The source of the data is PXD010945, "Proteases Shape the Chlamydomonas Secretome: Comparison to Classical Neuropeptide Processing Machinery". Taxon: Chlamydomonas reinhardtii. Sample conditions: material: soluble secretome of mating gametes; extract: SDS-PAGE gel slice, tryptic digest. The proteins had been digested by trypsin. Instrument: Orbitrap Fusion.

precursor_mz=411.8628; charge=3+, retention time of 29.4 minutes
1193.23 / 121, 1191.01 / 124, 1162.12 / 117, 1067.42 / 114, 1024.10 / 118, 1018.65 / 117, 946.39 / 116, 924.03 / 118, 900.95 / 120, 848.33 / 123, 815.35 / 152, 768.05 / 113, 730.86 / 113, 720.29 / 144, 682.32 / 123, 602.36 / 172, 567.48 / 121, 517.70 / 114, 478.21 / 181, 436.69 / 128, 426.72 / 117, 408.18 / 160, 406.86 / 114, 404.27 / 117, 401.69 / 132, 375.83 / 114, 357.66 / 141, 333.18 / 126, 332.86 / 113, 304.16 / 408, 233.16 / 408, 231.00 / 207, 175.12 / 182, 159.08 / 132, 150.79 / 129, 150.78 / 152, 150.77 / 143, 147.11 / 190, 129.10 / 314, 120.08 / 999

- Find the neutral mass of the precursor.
  M = (m/z − 1.00728) × 3 = 1232.567 Da.

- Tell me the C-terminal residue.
  The residue is lysine (K).

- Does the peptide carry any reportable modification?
  Modifications to report: none.

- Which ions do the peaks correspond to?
  120.08: imm. F | 129.10: y1-H2O | 147.11: y1 | 233.16: a2 | 333.18: y3 | 357.66: y6 2+ | 408.18: y7 2+ | 436.69: y8 2+ | 478.21: y9-H2O 2+ | 815.35: y7

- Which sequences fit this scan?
  - FLTGTDEHGEK [99%]